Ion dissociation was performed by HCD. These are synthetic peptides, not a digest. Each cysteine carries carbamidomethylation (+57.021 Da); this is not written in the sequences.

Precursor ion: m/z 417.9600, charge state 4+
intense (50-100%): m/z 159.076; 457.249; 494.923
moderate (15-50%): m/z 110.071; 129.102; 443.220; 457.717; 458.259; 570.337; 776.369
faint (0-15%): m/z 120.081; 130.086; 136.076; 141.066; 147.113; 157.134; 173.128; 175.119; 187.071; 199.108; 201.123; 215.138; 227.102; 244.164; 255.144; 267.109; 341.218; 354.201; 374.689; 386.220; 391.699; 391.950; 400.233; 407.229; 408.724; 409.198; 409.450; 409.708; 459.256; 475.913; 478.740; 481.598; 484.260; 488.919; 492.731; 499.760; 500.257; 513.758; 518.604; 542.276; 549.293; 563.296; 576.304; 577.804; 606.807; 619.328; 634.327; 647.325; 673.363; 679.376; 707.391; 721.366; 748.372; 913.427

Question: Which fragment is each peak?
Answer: 175.12 y1 +R, 400.23 y4 +GAP, 457.25 y5 +G, 570.34 y6 +L, 707.39 y7 +H, 354.20 y7^2+, 500.26 y9^2+ +YE, 606.81 y12^2+ +GGV, 475.91 y14^3+ +GR, 494.92 y15^3+ +G, 518.60 y16^3+ +A, 187.07 b2 +DA, 255.14 y2-17, 159.08 a2, 267.11 int. EH, 110.07 imm. H, 136.08 imm. Y

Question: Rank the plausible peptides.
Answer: DAGGRGGVYEHLGGAPR 99%

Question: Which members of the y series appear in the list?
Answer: y1, y4, y5, y6, y7, y9, y12, y14, y15 and y16.

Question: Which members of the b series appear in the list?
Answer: b2.

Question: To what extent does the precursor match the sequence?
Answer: Compared with the calculated m/z (417.9605), the error amounts to -1.1 ppm.

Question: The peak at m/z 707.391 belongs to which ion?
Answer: Assignment for m/z 707.391: y7, i.e. the last 7 residues (HLGGAPR), charge 1+.